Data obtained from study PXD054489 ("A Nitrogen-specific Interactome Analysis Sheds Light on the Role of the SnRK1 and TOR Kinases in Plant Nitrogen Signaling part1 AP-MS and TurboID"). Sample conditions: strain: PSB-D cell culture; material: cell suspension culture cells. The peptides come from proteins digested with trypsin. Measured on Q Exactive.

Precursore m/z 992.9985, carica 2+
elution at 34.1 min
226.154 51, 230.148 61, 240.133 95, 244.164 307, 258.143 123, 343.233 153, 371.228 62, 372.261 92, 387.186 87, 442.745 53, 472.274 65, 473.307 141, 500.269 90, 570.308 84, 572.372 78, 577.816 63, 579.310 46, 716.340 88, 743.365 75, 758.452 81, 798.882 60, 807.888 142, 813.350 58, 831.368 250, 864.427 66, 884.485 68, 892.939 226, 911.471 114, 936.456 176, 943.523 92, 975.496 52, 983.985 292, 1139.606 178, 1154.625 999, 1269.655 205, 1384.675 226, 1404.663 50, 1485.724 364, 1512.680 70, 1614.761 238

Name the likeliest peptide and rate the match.
LSGLETDDPNGGAWVTKPK
How sure: near certain

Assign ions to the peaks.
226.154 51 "y2-H2O", 230.148 61 "a3", 240.133 95 "b3-H2O", 244.164 307 "y2", 258.143 123 "b3", 343.233 153 "a4", 371.228 62 "b4", 372.261 92 "y3", 387.186 87 "int SGLE", 442.745 53 "unknown", 472.274 65 "y9++", 473.307 141 "y4", 500.269 90 "b5", 570.308 84 "unknown", 572.372 78 "y5", 577.816 63 "y11++", 579.310 46 "unknown", 716.340 88 "b7", 743.365 75 "y14++", 758.452 81 "y6", 798.882 60 "y15-H2O++", 807.888 142 "y15++", 813.350 58 "b8-H2O", 831.368 250 "b8", 864.427 66 "y16++", 884.485 68 "unknown", 892.939 226 "y17++", 911.471 114 "unknown", 936.456 176 "y18++", 943.523 92 "y9", 975.496 52 "unknown", 983.985 292 "precursor-H2O++", 1139.606 178 "unknown", 1154.625 999 "y11", 1269.655 205 "y12", 1384.675 226 "y13", 1404.663 50 "unknown", 1485.724 364 "y14", 1512.680 70 "b15", 1614.761 238 "y15"